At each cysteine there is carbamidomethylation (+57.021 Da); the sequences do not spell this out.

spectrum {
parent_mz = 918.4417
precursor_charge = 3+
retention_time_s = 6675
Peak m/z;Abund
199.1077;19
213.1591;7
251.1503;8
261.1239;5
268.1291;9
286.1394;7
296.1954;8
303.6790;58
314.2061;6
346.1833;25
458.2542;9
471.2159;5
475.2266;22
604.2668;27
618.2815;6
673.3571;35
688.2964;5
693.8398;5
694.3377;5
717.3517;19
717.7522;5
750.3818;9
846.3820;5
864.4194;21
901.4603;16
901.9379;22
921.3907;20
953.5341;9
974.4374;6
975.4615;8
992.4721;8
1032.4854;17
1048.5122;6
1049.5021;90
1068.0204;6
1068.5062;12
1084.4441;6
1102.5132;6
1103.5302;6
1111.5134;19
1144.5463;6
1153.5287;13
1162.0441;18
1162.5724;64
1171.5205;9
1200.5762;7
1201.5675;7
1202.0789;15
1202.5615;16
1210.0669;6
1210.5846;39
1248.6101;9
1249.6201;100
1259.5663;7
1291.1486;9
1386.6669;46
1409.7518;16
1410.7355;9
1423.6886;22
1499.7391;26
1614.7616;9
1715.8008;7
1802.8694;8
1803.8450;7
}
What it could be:
1) GIYPTSANFSTDLHSLGQFIQ(deam)EGNR (0.99)
Calculated monoisotopic mass: 2752.3093 Da | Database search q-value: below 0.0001
Peaks accounted for:
199.1077: internal-PT
251.1503: internal-LH
261.1239: internal-YP
268.1291: internal-PTS-H2O
286.1394: internal-PTS
346.1833: y3
471.2159: internal-PTSAN
475.2266: y4
604.2668: y5
693.8398: y12 2+
694.3377: y12 2+ isotope
717.3517: y6
750.3818: y13 2+
864.4194: y7
901.9379: y16 2+
975.4615: y17 2+
992.4721: y8
1032.4854: y18 2+
1049.5021: y9
1068.0204: y19 2+
1102.5132: y20-H2O 2+
1111.5134: y20 2+
1153.5287: y21-NH3 2+
1162.0441: y21 2+
1162.5724: y10
1201.5675: y22-H2O 2+
1202.0789: y22-NH3 2+
1210.5846: y22 2+
1249.6201: y11
1386.6669: y12
1499.7391: y13
1614.7616: y14
1715.8008: y15
1802.8694: y16

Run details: Sample organism: Streptococcus mutans serotype C. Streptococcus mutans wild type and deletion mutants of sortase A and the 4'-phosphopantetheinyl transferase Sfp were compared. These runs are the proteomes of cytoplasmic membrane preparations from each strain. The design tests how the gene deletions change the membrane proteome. Sample details: material: cytoplasmic membrane; medium: Terleckyj defined medium; genotype: wild type. Proteolytic enzyme: trypsin. Source instrument: Q Exactive HF.